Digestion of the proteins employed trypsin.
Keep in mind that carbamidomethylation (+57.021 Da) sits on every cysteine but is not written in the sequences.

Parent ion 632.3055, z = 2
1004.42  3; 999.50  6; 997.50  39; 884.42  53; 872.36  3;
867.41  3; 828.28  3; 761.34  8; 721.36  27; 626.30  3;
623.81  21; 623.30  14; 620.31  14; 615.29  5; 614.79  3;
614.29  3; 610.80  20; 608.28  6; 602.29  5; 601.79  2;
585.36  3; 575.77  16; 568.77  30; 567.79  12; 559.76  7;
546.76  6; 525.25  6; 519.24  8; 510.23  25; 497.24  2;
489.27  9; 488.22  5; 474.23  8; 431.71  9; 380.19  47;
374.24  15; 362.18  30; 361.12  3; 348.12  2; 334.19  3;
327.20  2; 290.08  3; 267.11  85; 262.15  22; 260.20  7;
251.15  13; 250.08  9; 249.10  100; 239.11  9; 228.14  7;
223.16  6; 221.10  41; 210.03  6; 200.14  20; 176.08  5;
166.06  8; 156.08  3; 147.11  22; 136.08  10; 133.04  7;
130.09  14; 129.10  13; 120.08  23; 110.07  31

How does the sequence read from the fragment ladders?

The precursor at m/z 632.3055 with charge 2+ has a neutral mass of 1262.596 Da.

y ions, from the C-terminus, starting at water plus a proton (19.018):
y1 147.11: +128.09 = K
y2 260.20: +113.09 = L/I
y3 374.24: +114.04 = N
y4 489.27: +115.03 = D
y5 620.31: +131.04 = M
y6 721.36: +101.05 = T
y7 884.42: +163.06 = Y
y8 997.50: +113.08 = L/I
Between the last y ion and the whole peptide (MH+): 266.10 = a gap, perhaps E + H

The b ions, taken from the N-terminus, build up from a proton (1.007):
b2 267.11: +266.10 = a gap, perhaps E + H
b3 380.19: +113.08 = L/I
b(n) 1004.42: +624.23 = an unassigned stretch
Between the last b ion and the whole peptide (MH+ - H2O): 241.17 = a gap, perhaps K + L/I

Result: <266.10>LYTMDNLK, incomplete where a mass is shown. Leu and Ile weigh the same, so both are written L.

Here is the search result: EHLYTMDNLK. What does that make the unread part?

Gap 266.10 -> EH (266.102)
Calculated mass 1262.597 Da; observed 1262.596 Da.

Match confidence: confident, 99%
Annotation: 249.10 is b2-H2O, 267.11 is b2, 884.42 is y7, 380.19 is b3, 997.50 is y8, 110.07 is immonium H, 362.18 is b3-H2O, 721.36 is y6, 147.11 is y1, 623.81 is prec-H2O(2+) isotope, 200.14 is internal NL-CO, 374.24 is y3, 620.31 is y5, 623.30 is prec-H2O(2+), 130.09 is y1-NH3, 129.10 is y1-H2O, 251.15 is internal HL, 567.79 is y9(2+), 136.08 is immonium Y, 489.27 is y4, 239.11 is a2, 260.20 is y2, 228.14 is internal NL, 223.16 is internal HL-CO, 525.25 is b4-H2O, 361.12 is internal MDN, 1004.42 is b8, 626.30 is b5-H2O, 872.36 is b7-H2O, 348.12 is internal TMD